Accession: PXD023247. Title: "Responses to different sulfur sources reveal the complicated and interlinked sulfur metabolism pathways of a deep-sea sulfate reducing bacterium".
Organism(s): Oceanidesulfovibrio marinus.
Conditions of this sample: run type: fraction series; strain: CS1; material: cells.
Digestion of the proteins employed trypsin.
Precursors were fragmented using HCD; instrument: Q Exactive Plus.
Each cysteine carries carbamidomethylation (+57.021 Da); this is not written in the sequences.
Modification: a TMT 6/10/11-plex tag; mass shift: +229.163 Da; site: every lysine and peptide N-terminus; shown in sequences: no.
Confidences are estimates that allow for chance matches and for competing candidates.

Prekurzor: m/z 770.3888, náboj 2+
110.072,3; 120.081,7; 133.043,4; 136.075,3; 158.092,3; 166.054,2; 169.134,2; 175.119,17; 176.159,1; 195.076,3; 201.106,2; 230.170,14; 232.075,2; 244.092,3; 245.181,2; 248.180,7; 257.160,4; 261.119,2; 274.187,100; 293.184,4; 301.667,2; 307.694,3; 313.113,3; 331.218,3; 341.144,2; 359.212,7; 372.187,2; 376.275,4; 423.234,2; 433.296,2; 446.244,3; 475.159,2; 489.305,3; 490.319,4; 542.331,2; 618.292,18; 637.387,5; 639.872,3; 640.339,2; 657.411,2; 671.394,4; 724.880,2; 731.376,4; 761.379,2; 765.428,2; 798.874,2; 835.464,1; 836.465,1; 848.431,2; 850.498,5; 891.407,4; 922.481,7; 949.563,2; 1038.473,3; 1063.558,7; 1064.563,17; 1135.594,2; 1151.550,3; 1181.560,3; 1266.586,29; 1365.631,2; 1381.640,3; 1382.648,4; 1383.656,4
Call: ESGDICFLDVR
Posterior probability: 0.99
Modifications: only the fixed ones
Elemental formula: C63[13C]4H107N16[15N]O22S
Calculated monoisotopic mass: 1538.7602 Da
Intensity explained: 64%
Backbone bonds with an ion: 9 of 10
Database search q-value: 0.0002
Peaks accounted for: 175.119 is y1+ +R | 274.187 is y2+ +V | 922.481 is y7+ | 1181.560 is y10+ +SGD | 359.212 is b1+ +E | 446.244 is b2+ +S | 618.292 is b4+ +GD | 731.376 is b5+ +I | 891.407 is b6+ +C | 1038.473 is b7+ +F | 1151.550 is b8+ +L | 1266.586 is b9+ +D | 158.092 is y1-NH3+ | 257.160 is y2-NH3+ | 372.187 is y3-NH3+ | 331.218 is a1+ | 761.379 is p-H2O++ | 120.081 is imm(F) | 133.043 is imm(C(cam)) | 230.170 is tag ion